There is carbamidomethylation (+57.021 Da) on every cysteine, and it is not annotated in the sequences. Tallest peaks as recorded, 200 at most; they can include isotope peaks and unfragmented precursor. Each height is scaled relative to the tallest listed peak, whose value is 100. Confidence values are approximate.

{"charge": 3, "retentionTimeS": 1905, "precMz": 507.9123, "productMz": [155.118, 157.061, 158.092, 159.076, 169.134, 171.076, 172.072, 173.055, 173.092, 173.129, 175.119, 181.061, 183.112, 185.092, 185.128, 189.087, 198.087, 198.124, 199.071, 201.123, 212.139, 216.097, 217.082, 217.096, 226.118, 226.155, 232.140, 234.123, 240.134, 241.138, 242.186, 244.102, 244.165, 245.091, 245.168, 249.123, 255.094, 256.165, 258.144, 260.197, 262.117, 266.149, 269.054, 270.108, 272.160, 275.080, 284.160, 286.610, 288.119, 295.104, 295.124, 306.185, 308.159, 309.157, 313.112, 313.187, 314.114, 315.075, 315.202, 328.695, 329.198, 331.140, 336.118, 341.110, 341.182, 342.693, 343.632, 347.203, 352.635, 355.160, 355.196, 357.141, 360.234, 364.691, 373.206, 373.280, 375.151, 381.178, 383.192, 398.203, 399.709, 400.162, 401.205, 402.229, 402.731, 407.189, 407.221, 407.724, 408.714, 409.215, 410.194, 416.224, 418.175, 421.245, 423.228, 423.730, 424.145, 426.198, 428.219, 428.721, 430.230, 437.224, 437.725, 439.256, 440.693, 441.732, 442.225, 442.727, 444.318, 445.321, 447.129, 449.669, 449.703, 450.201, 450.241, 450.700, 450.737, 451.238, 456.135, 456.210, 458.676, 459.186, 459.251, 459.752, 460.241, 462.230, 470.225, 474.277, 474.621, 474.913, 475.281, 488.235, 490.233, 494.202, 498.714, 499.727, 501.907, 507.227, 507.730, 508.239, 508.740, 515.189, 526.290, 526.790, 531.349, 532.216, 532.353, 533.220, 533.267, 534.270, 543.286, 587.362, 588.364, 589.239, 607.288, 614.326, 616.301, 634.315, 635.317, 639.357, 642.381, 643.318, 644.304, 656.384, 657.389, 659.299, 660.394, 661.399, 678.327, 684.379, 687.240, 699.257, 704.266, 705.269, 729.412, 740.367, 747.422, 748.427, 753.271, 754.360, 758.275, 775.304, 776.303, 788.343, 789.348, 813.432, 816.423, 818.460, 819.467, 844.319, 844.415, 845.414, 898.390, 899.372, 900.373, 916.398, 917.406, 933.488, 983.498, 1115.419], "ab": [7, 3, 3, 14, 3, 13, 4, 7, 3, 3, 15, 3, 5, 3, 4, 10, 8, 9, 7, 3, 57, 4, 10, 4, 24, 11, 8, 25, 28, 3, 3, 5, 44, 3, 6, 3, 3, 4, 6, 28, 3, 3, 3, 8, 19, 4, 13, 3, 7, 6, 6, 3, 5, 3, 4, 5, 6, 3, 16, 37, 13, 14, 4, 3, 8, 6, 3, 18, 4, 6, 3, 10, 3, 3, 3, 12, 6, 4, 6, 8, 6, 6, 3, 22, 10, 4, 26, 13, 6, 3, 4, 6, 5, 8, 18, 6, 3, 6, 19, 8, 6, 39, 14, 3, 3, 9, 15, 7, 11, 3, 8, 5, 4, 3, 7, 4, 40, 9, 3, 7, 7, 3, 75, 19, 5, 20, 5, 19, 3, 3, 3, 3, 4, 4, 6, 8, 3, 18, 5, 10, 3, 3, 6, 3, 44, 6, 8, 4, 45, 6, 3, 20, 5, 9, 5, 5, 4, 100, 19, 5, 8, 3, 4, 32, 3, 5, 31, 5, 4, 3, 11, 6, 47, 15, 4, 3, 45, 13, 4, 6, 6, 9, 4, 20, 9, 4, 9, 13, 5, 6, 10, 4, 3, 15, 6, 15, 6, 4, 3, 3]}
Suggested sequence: KECNGDASESALLK
Conf.: 0.99
Modified residues: only the fixed ones; Formula: C61H104N18O25S; Theoretical neutral mass: 1520.7141 Da; Precursor error: +0.7 ppm; Explained intensity: 23%; Bonds covered: 11 of 13; Stretches of unproven order: K1-E2, L13-K14
Peak annotations:
* 260.197 = y2 +LK
* 373.280 = y3 +L
* 444.318 = y4 +A
* 531.349 = y5 +S
* 660.394 = y6 +E
* 747.422 = y7 +S
* 818.460 = y8 +A
* 933.488 = y9 +D
* 258.144 = b2 +KE
* 418.175 = b3 +C
* 532.216 = b4 +N
* 589.239 = b5 +G
* 295.124 = b5(2+)
* 704.266 = b6 +D
* 352.635 = b6(2+)
* 775.304 = b7 +A
* 242.186 = y2-18
* 642.381 = y6-18
* 729.412 = y7-18
* 240.134 = b2-18
* 400.162 = b3-18
* 515.189 = b4-17
* 286.610 = b5-17(2+)
* 687.240 = b6-17
* 343.632 = b6-18(2+)
* 758.275 = b7-17
* 844.319 = b8-18
* 501.907 = p-18(3+)
* 270.108 = int ASE-18
* 272.160 = int SAL
* 288.119 = int ASE
* 375.151 = int ASES
* 401.205 = int ESAL
* 447.129 = int CNGD
* 241.138 = b2-18 isotope
* 445.321 = y4 isotope
* 532.353 = y5 isotope
* 661.399 = y6 isotope
* 705.269 = b6 isotope
* 748.427 = y7 isotope
* 776.303 = b7 isotope
* 819.467 = y8 isotope

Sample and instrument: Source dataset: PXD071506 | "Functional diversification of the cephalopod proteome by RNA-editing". Organisms in this study: Homo sapiens and Doryteuthis pealeii. The protein sample was treated with trypsin for digestion. The measurements used Orbitrap Exploris 480 as the mass spectrometer and HCD for fragmentation.